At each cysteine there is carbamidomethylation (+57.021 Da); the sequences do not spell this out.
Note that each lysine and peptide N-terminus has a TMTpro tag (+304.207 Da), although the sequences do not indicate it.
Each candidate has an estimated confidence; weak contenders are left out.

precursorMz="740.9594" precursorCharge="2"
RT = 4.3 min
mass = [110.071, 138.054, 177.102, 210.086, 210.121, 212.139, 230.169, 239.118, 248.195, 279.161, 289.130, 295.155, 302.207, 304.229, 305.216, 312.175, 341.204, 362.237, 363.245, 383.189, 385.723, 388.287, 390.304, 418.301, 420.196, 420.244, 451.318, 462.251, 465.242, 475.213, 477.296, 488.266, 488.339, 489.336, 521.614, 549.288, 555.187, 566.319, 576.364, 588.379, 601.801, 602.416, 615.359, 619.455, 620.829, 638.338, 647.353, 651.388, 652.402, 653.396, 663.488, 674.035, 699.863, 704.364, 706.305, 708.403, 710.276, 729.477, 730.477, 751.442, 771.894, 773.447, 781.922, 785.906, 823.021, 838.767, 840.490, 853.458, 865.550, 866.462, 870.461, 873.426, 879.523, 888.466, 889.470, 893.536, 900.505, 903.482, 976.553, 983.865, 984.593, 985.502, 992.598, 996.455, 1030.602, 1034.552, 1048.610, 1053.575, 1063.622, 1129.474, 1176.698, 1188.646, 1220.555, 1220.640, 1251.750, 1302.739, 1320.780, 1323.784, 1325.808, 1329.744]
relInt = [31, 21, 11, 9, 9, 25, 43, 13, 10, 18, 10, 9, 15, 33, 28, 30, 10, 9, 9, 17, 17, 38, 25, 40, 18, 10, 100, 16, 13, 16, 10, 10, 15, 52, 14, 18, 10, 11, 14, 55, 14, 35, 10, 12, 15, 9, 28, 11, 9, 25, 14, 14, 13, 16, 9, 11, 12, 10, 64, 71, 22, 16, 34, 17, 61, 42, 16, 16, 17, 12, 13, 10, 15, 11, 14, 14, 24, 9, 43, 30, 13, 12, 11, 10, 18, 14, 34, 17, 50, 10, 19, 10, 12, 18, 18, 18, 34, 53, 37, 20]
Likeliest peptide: IALQYHK
Est. probability: 98%
Molecular formula: C57[13C]14H115N13[15N]4O16 | Mass error: -1.1 ppm | Matched intensity: 28% | Bond coverage: 6 of 6 | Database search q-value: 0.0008 | Protein: Trans-3-hydroxy-L-proline dehydratase (L3HYPDH, Q96EM0) | Position in protein: 281-287 | Species: Homo sapiens | Measured neutral mass: 1479.904 Da
What each peak is: {"imm(H)": 110.071, "intact tag": 305.216, "a1": 390.304, "b1": 418.301, "y1": 451.318, "b2": 489.336, "y2": 588.379, "b3": 602.416, "b4": 730.477, "y3": 751.442, "a5": 865.550, "b5": 893.536, "b6": 1030.602, "y6": 1063.622}

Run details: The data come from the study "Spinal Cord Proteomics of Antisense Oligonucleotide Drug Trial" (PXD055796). Taxonomy: Homo sapiens. Experimental condition: run type: fraction series; material: spinal cord tissue; extract: high-pH reversed-phase peptide fraction; fraction: 28. Cleavage enzyme: trypsin. The fragmentation method was HCD, and the measurements were made on Orbitrap Astral.